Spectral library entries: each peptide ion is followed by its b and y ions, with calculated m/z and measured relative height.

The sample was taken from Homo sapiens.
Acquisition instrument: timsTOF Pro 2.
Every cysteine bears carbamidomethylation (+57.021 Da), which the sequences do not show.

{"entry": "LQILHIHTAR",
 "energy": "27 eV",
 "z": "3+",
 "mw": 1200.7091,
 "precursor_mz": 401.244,
 "MZ": [847.490,734.406,605.377,597.347,544.820,484.263,480.791,424.248,367.706,347.204,242.150],
 "relInt": [12,67,34,59,30,43,31,78,81,100,46],
 "label": ["y7","y6","b5","y5","y9 2+","y4","y8 2+","y7 2+","y6 2+","y3","b2"]}

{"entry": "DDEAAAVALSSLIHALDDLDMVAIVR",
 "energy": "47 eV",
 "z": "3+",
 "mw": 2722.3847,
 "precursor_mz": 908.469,
 "MZ": [1580.846,1467.762,1330.703,1259.666,1247.173,1182.651,1147.133,1146.582,1111.614,1076.096,1031.555,1030.469,1026.562,991.043,943.437,934.501,916.528,890.985,856.405,847.469,803.444,790.927,743.321,734.385,688.417,672.284,573.215,557.377,502.178,458.309,431.141,387.271,360.104,274.187,231.061],
 "relInt": [11,9,21,27,16,25,38,37,34,25,44,4,97,13,32,41,14,56,13,25,31,15,33,13,11,19,69,16,50,29,66,20,100,18,33],
 "label": ["y14","y13","y12","y11","y24 2+","y23 2+","y22 2+","y10","y21 2+","y20 2+","y9","b11","y19 2+","y18 2+","b10","y17 2+","y8","y16 2+","b9","y15 2+","y7","y14 2+","b8","y13 2+","y6","b7","b6","y5","b5","y4","b4","y3","b3","y2","b2"]}

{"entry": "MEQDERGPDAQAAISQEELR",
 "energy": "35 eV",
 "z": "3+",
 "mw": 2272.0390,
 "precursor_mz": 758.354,
 "MZ": [1399.591,1330.660,1328.554,1257.516,1215.633,1144.596,1129.458,1071.506,1058.421,1016.537,1006.985,945.500,942.956,928.908,874.463,864.386,820.921,800.357,789.320,761.379,756.841,700.299,674.347,664.780,633.218,629.262,565.233,546.288,529.714,508.772,504.176,473.254,437.735,395.163,389.149],
 "relInt": [9,39,21,5,18,28,29,34,32,68,100,51,39,32,75,41,44,58,22,96,37,29,48,100,32,63,49,44,49,54,33,41,75,26,62],
 "label": ["b13","y12","b12","b11","y11","y10","b10","y19 2+","b9","y9","y18 2+","y8","y17 2+","b17 2+","y7","b16 2+","y15 2+","b15 2+","b6","y6","b14 2+","b13 2+","y5","b12 2+","b5","b11 2+","b10 2+","y4","b9 2+","y9 2+","b4","y8 2+","y7 2+","b6 2+","b3"]}

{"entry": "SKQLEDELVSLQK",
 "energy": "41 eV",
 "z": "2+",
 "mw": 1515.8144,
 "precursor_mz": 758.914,
 "MZ": [1370.716,1301.695,1242.658,1173.636,1129.573,1060.552,1042.542,943.473,931.509,830.389,816.483,701.346,687.440,586.320,574.356,475.287,457.277,388.255,344.193,275.171,216.134],
 "relInt": [28,47,13,26,36,9,21,22,40,24,30,25,25,35,38,45,80,5,57,28,100],
 "label": ["b12","y11","b11","y10","b10","y9","b9","b8","y8","b7","y7","b6","y6","b5","y5","y4","b4","y3","b3","y2","b2"]}

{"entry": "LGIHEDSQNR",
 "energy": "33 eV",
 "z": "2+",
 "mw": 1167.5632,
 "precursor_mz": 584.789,
 "MZ": [1055.486,998.465,885.381,880.416,748.322,665.325,619.279,550.298,504.252,421.256,417.220],
 "relInt": [42,35,37,13,100,41,65,56,64,39,27],
 "label": ["y9","y8","y7","b8","y6","b6","y5","b5","y4","b4","y3"]}

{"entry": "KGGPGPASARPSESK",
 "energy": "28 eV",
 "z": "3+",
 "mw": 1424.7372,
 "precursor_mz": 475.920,
 "MZ": [1086.554,1029.532,861.442,774.410,649.328,620.818,596.807,592.307,565.309,547.272,543.781,515.270,450.219,397.219],
 "relInt": [55,58,46,84,94,94,100,71,63,46,76,99,32,94],
 "label": ["y11","y10","y8","y7","y14 2+","y13 2+","b13 2+","y12 2+","b7","y5","y11 2+","y10 2+","y4","b5"]}

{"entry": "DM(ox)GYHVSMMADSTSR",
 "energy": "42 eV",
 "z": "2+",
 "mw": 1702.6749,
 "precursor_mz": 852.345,
 "MZ": [1254.459,1221.535,1084.476,1068.395,985.408,937.354,898.376,806.314,767.335,719.282,636.295,620.213,565.258,450.231],
 "relInt": [17,8,53,51,80,44,52,9,30,49,54,44,28,100],
 "label": ["b11","y11","y10","b9","y9","b8","y8","b7","y7","b6","y6","b5","y5","y4"]}

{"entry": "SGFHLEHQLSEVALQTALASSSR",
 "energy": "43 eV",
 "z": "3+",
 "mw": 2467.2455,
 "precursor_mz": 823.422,
 "MZ": [1548.781,1435.696,1364.659,1265.591,1104.601,1049.516,1033.564,936.432,920.480,889.447,838.923,808.374,792.421,774.894,718.352,691.373,682.833,633.299,620.336,568.778,542.272,525.262,507.252,468.720,436.215,429.188,336.161],
 "relInt": [38,39,26,33,78,62,36,26,52,62,71,35,54,100,57,51,70,53,70,47,54,72,35,81,62,71,7],
 "label": ["b14","b13","b12","b11","y11","b9","y10","b8","y9","b16 2+","b15 2+","b7","y8","b14 2+","b13 2+","y7","b12 2+","b11 2+","y6","b10 2+","b5","b9 2+","y5","b8 2+","y4","b4","b6 2+"]}